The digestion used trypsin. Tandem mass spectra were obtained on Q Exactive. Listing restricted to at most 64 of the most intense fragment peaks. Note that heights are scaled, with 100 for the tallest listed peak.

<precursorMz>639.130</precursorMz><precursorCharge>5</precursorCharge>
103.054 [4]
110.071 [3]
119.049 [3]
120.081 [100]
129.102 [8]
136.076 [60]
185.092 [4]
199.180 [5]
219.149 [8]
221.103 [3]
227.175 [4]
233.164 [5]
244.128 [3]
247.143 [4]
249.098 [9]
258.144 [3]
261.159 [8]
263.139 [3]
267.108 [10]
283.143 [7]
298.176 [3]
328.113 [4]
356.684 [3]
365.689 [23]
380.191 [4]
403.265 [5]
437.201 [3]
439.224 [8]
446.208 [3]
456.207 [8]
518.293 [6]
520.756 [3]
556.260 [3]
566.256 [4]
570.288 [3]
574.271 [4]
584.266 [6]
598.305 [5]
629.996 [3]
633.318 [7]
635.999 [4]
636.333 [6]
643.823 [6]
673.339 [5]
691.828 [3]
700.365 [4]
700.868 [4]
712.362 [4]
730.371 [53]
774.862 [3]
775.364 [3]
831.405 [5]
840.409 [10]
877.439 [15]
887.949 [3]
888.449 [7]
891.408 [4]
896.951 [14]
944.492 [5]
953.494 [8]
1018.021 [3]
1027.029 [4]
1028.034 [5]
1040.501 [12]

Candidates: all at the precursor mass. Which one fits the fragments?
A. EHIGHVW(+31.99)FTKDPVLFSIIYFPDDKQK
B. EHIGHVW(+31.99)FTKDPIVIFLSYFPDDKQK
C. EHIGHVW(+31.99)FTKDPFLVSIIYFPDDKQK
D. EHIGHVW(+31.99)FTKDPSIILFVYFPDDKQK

The answer is D. Matched b and y ion counts: 17 for A, 17 for B, 17 for C and 26 for D.

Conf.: very likely
Annotated peaks:
m/z 120.081: F immonium
m/z 136.076: Y immonium
m/z 730.371: y6
m/z 365.689: y6++
m/z 877.439: y7
m/z 896.951: b15++
m/z 1040.501: y8
m/z 267.108: b2
m/z 840.409: b14++
m/z 249.098: b2-H2O
m/z 439.224: y7++
m/z 261.159: int(LF)
m/z 129.102: y1-H2O
m/z 953.494: b16++
m/z 456.207: int(PDDK)
m/z 219.149: int(FV-CO)
m/z 633.318: y5
m/z 518.293: y4
m/z 584.266: int(PDDKQ)
m/z 643.823: y10++
m/z 636.333: b16+++ isotope
m/z 403.265: y3
m/z 831.405: b14-H2O++
m/z 673.339: b6
m/z 598.305: b15+++
m/z 199.180: int(II-CO)
m/z 944.492: b16-H2O++
m/z 233.164: int(LF-CO)
m/z 1027.029: b17++
m/z 247.143: int(FV)
m/z 891.408: b7
m/z 227.175: int(II)
m/z 566.256: int(VW(+31.99)FT)
m/z 574.271: b5
m/z 700.868: y11++ isotope
m/z 185.092: int(PS)
m/z 635.999: b16+++
m/z 700.365: y11++
m/z 712.362: y6-H2O
m/z 328.113: int(PDD)
m/z 380.191: b3
m/z 258.144: y2-NH3
m/z 570.288: y9++
m/z 887.949: b15-H2O++
m/z 775.364: b13-H2O++ isotope
m/z 244.128: y6+++
m/z 263.139: int(VY)
m/z 437.201: b7-H2O++
m/z 520.756: y8++
m/z 110.071: H immonium
m/z 556.260: b5-H2O
m/z 1018.021: b17-H2O++
m/z 298.176: int(PSI)
m/z 446.208: b7++
m/z 774.862: b13-H2O++
m/z 691.828: b11++
m/z 356.684: y6-H2O++